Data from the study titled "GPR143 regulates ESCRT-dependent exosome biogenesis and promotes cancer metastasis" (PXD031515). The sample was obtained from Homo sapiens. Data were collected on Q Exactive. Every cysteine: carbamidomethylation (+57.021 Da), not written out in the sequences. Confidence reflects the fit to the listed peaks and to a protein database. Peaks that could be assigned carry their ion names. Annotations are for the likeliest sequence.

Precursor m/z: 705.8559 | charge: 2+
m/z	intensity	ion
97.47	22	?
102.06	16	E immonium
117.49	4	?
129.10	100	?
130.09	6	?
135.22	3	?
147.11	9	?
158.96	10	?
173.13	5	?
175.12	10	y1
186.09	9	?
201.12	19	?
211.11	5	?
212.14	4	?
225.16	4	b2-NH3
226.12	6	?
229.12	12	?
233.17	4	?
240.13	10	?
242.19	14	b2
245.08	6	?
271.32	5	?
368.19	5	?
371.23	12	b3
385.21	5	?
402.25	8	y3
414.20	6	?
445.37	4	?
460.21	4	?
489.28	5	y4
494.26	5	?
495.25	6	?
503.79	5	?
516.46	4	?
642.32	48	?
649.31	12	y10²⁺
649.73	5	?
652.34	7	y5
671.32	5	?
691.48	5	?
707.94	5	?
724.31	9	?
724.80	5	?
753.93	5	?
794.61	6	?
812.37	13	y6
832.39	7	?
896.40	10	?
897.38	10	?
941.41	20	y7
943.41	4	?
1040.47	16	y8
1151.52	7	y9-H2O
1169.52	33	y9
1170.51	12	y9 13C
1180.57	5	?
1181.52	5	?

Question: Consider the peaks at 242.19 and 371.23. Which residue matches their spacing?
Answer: The spacing of 129.04 matches glutamate (E), whose residue mass is 129.04.

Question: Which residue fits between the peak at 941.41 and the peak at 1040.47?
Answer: Gap 99.06: valine (V), residue mass 99.07.

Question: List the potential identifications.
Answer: LKEVECYSVQR
Estimated confidence: 0.99

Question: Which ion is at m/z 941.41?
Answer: It is y7 at m/z 941.41: the last 7 residues (ECYSVQR), charge 1+.

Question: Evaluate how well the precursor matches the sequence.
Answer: m/z (calc) = 705.8559; error = 0.0 ppm.

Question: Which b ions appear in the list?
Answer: b2 and b3.